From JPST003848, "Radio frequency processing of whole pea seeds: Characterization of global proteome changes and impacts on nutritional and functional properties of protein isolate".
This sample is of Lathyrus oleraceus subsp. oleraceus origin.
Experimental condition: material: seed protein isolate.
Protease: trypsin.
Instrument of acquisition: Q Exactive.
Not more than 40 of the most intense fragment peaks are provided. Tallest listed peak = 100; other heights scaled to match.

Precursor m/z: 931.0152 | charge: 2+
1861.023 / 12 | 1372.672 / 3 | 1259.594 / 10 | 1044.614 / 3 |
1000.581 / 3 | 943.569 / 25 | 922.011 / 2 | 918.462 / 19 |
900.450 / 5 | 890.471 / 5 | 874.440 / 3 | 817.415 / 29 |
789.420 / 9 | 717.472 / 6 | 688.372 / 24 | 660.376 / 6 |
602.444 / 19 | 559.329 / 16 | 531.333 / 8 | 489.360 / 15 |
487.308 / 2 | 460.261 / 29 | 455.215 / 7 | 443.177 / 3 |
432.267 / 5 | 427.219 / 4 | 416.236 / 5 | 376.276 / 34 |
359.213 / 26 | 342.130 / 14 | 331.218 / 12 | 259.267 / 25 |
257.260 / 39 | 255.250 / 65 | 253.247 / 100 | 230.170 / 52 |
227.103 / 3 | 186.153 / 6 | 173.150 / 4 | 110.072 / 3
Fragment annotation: 376.276 is y1 | 489.360 is y2 | 602.444 is y3 | 717.472 is y4 | 943.569 is y6 | 1044.614 is y7 | 359.213 is b1 | 460.261 is b2 | 559.329 is b3 | 688.372 is b4 | 817.415 is b5 | 918.462 is b6 | 1259.594 is b9 | 1372.672 is b10 | 900.450 is b6-18 | 331.218 is a1 | 432.267 is a2 | 531.333 is a3 | 660.376 is a4 | 789.420 is a5 | 890.471 is a6 | 922.011 is precursor-18^2 | 1861.023 is precursor | 227.103 is int(PE) | 342.130 is int(PED) | 443.177 is int(TPED) | 455.215 is int(PEDI) | 230.170 is tag ion
Leading candidate: [TMT6plex]-ETVEETPEDILK[TMT6plex] (confidence 99%)
Elemental formula: C76[13C]8H139N15[15N]2O29; Calculated monoisotopic mass: 1860.0134 Da; Precursor error: +1.3 ppm; Bonds covered: 10 of 11; Protein match: Eukaryotic translation initiation factor isoform 4G-1 (KIW84_040287, A0A9D4X4U4); Position in protein: 84-95; Organism: Pisum sativum; Neutral mass: 1860.016 Da; Stretches of unproven order: P7-E8